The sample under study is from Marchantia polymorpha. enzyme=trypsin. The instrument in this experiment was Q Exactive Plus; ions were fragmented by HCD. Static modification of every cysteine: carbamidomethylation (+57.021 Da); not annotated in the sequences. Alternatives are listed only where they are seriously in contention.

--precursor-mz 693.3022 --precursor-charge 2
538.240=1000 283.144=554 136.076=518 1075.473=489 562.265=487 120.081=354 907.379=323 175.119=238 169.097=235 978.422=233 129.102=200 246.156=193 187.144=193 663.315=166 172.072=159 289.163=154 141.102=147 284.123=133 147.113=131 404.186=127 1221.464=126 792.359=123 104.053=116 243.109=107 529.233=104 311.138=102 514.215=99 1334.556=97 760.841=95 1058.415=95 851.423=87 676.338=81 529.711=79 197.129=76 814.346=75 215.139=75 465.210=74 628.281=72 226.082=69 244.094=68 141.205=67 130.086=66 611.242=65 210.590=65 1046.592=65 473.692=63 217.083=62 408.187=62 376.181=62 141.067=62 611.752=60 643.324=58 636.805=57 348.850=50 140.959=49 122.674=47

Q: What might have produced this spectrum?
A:
* FYPADETPGCTK (confidence 90%)

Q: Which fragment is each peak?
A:
ion	m/z
imm(F)	120.08
y1-H2O	129.10
y1-NH3	130.09
imm(Y)	136.08
int PA-CO	141.10
y1	147.11
int PA	169.10
a2	283.14
int PAD	284.12
b2	311.14
b3	408.19
y4	465.21
int PADET	514.22
y10-H2O(2+)	529.23
y10(2+)	538.24
y5	562.27
y6	663.32
y7	792.36
y8	907.38
b9	978.42
y10	1075.47

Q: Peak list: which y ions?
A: y1, y4, y5, y6, y7, y8 and y10.